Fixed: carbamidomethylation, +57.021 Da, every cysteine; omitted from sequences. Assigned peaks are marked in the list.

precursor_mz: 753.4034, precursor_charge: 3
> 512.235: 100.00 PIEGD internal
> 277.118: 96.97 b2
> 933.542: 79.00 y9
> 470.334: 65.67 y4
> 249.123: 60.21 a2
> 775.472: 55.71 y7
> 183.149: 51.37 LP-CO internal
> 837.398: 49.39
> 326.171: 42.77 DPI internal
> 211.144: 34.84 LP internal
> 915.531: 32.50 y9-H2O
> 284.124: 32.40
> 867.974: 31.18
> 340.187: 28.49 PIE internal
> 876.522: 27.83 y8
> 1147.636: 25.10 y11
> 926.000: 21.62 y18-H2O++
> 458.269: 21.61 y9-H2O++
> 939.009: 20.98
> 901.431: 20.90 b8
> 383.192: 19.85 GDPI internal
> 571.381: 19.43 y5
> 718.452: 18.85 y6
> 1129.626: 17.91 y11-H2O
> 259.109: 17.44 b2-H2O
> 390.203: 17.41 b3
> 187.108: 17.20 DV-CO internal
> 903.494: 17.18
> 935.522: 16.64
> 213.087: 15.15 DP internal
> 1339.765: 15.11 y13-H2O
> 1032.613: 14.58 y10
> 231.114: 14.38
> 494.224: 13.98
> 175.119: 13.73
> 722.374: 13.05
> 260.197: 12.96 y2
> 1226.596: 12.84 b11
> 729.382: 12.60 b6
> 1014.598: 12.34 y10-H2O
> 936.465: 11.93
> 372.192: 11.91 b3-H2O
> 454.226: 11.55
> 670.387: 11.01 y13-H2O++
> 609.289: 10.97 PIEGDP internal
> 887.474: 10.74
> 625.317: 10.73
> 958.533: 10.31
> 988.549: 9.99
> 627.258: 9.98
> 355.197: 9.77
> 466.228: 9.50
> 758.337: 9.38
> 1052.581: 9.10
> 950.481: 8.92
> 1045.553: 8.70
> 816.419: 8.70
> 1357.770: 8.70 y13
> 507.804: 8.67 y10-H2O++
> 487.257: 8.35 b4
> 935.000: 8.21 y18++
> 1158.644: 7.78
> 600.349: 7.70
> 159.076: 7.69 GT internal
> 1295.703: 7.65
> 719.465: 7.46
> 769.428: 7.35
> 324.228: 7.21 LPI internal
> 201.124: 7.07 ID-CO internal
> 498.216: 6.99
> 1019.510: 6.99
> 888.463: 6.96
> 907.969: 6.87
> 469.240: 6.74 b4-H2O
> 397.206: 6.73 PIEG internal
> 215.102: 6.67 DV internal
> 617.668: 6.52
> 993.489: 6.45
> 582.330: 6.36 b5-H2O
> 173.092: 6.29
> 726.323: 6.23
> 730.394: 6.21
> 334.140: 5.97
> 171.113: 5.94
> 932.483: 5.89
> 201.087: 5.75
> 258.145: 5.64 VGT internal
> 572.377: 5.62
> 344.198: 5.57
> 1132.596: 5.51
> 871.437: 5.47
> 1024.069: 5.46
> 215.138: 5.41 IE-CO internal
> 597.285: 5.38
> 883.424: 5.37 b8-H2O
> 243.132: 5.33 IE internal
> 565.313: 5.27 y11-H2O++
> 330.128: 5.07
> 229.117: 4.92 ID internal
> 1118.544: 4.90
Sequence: EFLPIEGDPIDVGTGFTPLLK (prob. 99%)
Monoisotopic mass: 2257.1882 Da
Matched intensity: 68%
Cleavages seen: 14 of 20
Measured neutral mass: 2257.188 Da
Residues whose order the peaks leave open: E1-F2, I5-E6, G7-D8, P9-I10, P18-L19, L20-K21

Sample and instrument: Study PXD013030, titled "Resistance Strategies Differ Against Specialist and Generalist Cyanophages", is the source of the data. The sample: organism: Synechococcus; treatment: cyanophage infection. Proteins were subjected to digestion with trypsin. MS2 spectra: HCD, acquired on Q Exactive.